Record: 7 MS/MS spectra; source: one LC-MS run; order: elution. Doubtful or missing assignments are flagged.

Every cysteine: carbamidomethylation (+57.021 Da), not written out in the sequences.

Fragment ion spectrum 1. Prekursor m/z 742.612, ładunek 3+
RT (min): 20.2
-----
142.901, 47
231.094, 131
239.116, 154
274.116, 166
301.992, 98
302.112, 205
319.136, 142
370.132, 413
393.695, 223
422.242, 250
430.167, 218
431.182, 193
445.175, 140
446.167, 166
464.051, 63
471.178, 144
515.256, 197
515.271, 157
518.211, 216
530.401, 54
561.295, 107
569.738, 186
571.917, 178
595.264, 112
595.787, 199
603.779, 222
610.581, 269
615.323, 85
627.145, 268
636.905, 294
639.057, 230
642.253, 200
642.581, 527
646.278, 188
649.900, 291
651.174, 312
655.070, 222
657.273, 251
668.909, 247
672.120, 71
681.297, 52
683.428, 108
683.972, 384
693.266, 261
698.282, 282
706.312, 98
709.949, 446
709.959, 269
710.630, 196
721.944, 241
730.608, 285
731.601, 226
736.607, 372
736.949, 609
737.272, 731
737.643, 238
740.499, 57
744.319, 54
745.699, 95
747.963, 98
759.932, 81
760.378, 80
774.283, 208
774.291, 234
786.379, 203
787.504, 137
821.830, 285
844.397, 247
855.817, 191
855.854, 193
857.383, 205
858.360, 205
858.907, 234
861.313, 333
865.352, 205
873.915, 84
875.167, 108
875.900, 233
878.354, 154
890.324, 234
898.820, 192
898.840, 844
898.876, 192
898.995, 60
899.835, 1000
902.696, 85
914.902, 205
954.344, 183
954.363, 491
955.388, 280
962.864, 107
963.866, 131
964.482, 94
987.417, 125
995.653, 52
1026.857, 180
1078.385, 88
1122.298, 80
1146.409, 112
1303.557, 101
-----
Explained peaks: {"a2": 274.12, "b2": 302.11, "y6^2": 393.70, "b3": 430.17, "y9-17^2": 603.78, "prec-98^3": 709.95, "prec-18^3": 736.61, "prec-17^3": 736.95, "y6": 786.38, "y12-17^2": 890.32, "y12^2": 898.84, "y13-17^2": 954.34, "y13^2": 962.86}
Suggested sequence: DWQSY[Phospho]Y[Phospho]YHHPQDRDR
Confidence: speculative
Alternative assignments: DWQSYY[Phospho]Y[Phospho]HHPQDRDR (speculative); DWQSY[Phospho]YY[Phospho]HHPQDRDR (speculative)
Same sequence; the site is what is uncertain.

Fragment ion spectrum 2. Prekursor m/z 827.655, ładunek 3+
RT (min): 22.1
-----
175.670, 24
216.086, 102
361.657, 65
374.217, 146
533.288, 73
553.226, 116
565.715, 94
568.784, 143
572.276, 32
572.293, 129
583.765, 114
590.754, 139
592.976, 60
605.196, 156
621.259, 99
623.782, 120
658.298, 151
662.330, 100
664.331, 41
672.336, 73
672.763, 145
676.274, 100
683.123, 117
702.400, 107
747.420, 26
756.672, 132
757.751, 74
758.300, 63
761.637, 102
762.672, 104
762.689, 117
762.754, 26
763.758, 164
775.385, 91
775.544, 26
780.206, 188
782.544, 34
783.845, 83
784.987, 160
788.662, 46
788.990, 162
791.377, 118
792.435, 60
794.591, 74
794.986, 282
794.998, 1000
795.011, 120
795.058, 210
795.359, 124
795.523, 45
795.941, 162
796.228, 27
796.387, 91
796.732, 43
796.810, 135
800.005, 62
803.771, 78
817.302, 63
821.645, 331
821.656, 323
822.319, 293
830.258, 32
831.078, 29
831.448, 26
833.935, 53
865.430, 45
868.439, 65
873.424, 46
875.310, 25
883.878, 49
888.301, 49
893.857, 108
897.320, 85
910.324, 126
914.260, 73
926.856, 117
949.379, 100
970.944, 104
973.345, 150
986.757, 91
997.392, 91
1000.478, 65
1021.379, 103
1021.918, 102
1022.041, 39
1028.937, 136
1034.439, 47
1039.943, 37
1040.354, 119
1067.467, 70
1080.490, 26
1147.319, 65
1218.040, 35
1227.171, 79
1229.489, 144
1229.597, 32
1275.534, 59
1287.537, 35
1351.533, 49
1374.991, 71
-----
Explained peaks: {"y4": 533.29, "y9^2": 565.72, "y11-98^2": 623.78, "y5": 662.33, "y11^2": 672.76, "b11^2": 676.27, "y6": 791.38, "prec-98^3": 795.00, "b14-98^2": 796.81, "prec-18^3": 821.66, "b15^2": 910.32, "y10": 1229.49, "b11": 1351.53}
Suggested sequence: ES[Phospho]EDKPEIEDVGS[Phospho]DEEEEKK
Confidence: good
Modifications: phosphorylation on S2 and phosphorylation on S13
Residues whose order the peaks leave open: E1-E9, G12-D14, E17-K20

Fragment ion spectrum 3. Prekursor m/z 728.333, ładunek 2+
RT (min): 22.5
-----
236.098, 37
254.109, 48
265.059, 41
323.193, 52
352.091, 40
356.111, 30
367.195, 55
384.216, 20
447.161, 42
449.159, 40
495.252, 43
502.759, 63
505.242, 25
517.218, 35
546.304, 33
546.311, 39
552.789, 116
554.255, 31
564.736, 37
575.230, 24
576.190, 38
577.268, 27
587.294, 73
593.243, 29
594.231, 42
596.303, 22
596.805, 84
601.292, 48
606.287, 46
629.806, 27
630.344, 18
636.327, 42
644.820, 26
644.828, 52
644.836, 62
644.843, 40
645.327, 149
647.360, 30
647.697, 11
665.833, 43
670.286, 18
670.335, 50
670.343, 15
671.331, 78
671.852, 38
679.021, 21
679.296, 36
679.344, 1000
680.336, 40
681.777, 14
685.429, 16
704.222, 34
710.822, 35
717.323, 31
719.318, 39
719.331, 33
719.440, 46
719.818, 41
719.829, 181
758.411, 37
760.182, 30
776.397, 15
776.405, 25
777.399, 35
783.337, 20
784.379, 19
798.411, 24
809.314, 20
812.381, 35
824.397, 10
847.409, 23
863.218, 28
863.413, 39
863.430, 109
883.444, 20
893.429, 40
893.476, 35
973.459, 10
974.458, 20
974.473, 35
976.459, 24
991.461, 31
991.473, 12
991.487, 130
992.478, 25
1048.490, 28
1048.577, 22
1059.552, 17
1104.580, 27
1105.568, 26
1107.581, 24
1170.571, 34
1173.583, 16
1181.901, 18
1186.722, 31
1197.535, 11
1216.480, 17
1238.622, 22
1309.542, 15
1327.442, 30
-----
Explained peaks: {"b3-98": 254.11, "b2": 265.06, "b3": 352.09, "b4-98": 367.20, "b4-18": 447.16, "b5-98": 495.25, "y4": 546.30, "y9^2": 552.79, "b10-18^2": 564.74, "b5-18": 575.23, "y10-18^2": 587.29, "b5": 593.24, "y10^2": 596.30, "b11-98^2": 606.29, "y11-17^2": 636.33, "y11^2": 644.83, "y5": 647.36, "prec-98^2": 679.34, "prec-18^2": 719.32, "prec-17^2": 719.82, "y6": 776.40, "b7": 809.31, "b8-98": 812.38, "y7": 863.43, "y8-18": 973.46, "y8-17": 974.46, "y8": 991.49, "b10-98": 1048.49, "y9": 1104.58, "y10-18": 1173.58, "b11": 1309.54}
Suggested sequence: S[Phospho]PSLQSETVHYK
Confidence: firm
Modifications: phosphorylation on S1
Residues whose order the peaks leave open: V9-Y11

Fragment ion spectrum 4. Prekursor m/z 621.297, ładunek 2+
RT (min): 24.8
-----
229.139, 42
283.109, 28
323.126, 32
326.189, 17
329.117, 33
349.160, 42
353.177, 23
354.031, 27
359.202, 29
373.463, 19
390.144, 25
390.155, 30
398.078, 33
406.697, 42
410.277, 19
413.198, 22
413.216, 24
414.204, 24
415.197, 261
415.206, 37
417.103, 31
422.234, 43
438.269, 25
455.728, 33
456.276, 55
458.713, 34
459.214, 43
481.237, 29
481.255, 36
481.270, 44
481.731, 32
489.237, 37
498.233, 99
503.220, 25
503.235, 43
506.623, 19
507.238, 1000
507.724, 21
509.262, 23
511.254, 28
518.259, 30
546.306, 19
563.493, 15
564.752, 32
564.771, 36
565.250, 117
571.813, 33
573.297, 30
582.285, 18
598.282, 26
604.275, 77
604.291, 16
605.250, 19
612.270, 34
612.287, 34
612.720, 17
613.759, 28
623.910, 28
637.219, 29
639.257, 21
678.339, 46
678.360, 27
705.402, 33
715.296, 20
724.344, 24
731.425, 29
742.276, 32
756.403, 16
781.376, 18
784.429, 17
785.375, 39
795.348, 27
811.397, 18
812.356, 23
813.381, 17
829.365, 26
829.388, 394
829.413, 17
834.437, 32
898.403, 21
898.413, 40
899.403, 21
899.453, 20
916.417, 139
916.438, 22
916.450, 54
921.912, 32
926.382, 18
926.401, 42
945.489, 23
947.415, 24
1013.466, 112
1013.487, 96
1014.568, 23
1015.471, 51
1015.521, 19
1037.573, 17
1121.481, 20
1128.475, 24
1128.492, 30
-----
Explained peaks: {"y2": 390.14, "b4": 413.20, "y6^2": 415.20, "y7^2": 458.71, "y8-18^2": 498.23, "y3": 503.22, "y8^2": 507.24, "PSPQT internal": 511.25, "y9^2": 564.75, "y4": 604.28, "prec-18^2": 612.29, "y6-17": 812.36, "y6": 829.39, "b8-18": 834.44, "y7-18": 898.40, "y7-17": 899.40, "y7": 916.42, "y8": 1013.47, "y9": 1128.49}
Suggested sequence: LDPSPQTIY[Phospho]K
Confidence: firm
Modifications: phosphorylation on Y9
Residues whose order the peaks leave open: P5-Q6, Y9-K10

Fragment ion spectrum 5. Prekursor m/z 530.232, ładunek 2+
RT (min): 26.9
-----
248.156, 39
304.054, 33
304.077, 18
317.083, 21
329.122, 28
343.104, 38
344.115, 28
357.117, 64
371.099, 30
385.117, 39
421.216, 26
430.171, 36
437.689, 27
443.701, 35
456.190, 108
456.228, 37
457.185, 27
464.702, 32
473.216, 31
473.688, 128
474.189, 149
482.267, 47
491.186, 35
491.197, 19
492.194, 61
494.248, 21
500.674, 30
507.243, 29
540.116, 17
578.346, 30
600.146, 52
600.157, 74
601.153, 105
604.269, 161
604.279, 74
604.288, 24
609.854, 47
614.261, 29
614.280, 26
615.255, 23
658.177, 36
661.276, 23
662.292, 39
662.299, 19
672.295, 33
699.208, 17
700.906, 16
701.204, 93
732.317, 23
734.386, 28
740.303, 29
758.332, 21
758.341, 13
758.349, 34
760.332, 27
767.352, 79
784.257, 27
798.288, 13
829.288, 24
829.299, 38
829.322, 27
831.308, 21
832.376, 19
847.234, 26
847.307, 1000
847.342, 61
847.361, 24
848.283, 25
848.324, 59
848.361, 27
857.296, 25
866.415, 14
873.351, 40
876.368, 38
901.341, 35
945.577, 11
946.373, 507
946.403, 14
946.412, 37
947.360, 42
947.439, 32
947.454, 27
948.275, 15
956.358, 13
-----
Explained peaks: {"y2": 248.16, "VY[Phospho] internal": 343.10, "b3": 456.19, "y6^2": 473.69, "y6^2+i": 474.19, "y3": 491.19, "y4": 604.28, "y5-18": 829.29, "y5": 847.31, "y6": 946.37}
Suggested sequence: IVY[Phospho]LY[Phospho]TK
Confidence: firm
Modifications: phosphorylation on Y3 and phosphorylation on Y5
Residues whose order the peaks leave open: T6-K7

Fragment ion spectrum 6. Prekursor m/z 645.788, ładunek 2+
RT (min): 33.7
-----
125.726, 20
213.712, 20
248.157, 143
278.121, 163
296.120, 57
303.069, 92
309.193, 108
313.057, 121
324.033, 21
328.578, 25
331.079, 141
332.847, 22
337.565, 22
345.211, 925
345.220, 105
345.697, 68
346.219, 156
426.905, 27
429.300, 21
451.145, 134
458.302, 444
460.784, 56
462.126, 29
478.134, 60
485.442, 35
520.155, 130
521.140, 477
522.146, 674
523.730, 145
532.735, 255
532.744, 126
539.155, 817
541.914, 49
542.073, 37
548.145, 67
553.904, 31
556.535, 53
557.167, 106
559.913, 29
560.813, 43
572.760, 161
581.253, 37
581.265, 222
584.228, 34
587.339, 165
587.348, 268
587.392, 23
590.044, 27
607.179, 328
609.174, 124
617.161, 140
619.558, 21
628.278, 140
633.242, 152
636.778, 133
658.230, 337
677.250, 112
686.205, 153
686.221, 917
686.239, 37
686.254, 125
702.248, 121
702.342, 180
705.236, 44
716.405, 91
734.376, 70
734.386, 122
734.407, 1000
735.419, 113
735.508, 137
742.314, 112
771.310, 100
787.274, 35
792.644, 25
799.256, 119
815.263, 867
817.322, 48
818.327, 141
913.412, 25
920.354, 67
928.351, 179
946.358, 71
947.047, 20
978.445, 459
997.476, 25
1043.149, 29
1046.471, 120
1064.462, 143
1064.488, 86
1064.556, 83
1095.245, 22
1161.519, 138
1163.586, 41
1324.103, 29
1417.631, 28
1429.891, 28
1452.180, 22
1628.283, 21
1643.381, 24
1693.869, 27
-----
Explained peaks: {"y2": 248.16, "b3-18": 296.12, "y3": 345.21, "y4": 458.30, "SY[Phospho]F internal": 478.13, "y8-18^2": 523.73, "y8^2": 532.74, "b4-18": 539.16, "b4": 557.17, "y9-17^2": 572.76, "y9^2": 581.27, "y5": 587.34, "SY[Phospho]FE internal": 607.18, "prec-18^2": 636.78, "b5-18": 686.22, "y6-18": 716.41, "y6": 734.41, "b6-18": 815.26, "b7-18": 928.35, "b7": 946.36, "y8-18": 1046.47, "y8": 1064.46, "y9": 1161.52}
Suggested sequence: EPSY[Phospho]FEIPTK
Confidence: firm
Modifications: phosphorylation on Y4
Residues whose order the peaks leave open: S3-Y4, T9-K10

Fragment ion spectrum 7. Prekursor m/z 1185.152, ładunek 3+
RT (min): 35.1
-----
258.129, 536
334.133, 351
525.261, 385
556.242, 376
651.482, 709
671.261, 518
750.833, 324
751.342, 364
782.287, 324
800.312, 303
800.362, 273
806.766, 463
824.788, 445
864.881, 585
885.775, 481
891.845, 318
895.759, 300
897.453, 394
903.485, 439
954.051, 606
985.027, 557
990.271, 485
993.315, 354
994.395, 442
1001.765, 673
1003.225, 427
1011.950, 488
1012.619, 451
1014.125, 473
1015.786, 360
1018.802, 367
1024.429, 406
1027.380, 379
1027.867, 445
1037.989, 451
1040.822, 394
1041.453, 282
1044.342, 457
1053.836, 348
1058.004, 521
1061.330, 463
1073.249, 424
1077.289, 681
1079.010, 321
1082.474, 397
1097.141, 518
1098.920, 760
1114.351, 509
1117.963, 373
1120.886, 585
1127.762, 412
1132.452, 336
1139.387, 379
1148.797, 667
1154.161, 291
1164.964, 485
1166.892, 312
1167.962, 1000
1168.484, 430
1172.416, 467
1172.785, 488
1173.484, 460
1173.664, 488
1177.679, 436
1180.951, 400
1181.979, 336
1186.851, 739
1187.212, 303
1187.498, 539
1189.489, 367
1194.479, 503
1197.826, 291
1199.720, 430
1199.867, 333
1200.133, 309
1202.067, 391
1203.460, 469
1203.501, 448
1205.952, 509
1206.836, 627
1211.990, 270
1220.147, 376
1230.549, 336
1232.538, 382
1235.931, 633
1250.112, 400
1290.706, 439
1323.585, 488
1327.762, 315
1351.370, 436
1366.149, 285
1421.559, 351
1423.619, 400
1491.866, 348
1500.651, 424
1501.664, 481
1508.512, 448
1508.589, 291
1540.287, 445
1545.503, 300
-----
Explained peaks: {"y5": 556.24, "y6": 671.26, "y14^2": 750.83, "y7-18": 782.29, "y7": 800.31, "b17^2": 1027.38, "y10": 1132.45, "b9-17": 1172.42, "y11": 1203.50, "y14": 1500.65, "y14+i": 1501.66, "b12": 1508.51}
Suggested sequence: TEDSIRDY[Phospho]EDGM[Oxidation]EVDTTPTVAGQFEDADVDH
Confidence: speculative
Alternative assignments: T[Phospho]EDSIRDYEDGM[Oxidation]EVDTTPTVAGQFEDADVDH (speculative)
Same sequence; the site is what is uncertain.

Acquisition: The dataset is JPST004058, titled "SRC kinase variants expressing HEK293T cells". organism=Homo sapiens. Conditions of this sample: strain: HEK293T; material: cell lysate; extract: TiO2 phosphopeptide enrichment. The protein sample was treated with trypsin for digestion.